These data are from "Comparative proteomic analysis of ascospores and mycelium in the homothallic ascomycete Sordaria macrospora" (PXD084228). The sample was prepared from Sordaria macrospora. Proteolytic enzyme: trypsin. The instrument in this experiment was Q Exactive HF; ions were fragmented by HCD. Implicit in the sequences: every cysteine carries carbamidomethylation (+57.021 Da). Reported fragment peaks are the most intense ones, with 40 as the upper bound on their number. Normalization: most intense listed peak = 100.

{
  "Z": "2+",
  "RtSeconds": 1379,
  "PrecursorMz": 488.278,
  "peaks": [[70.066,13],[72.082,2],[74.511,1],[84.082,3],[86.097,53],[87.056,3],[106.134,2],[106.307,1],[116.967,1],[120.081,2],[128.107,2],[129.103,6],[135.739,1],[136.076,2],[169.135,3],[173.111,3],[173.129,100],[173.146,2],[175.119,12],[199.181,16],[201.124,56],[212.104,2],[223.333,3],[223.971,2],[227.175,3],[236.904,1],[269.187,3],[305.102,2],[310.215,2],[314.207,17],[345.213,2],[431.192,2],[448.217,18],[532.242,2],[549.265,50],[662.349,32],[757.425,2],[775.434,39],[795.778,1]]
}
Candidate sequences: {"SILLTGSER": "almost certain, 99%"}
PTMs: none; Calculated mass: 974.5397 Da; Matched intensity: 86%; Bonds covered: 5 of 8; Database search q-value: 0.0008; Measured neutral mass: 974.541 Da
Assigned peaks:
| m/z | ion |
|---|---|
| 86.097 | immonium L/I |
| 173.129 | a2+ |
| 175.119 | y1+ |
| 199.181 | IL-CO internal |
| 201.124 | b2+ |
| 227.175 | IL internal |
| 314.207 | b3+ |
| 431.192 | y4-NH3+ |
| 448.217 | y4+ |
| 532.242 | y5-NH3+ |
| 549.265 | y5+ |
| 662.349 | y6+ |
| 757.425 | y7-H2O+ |
| 775.434 | y7+ |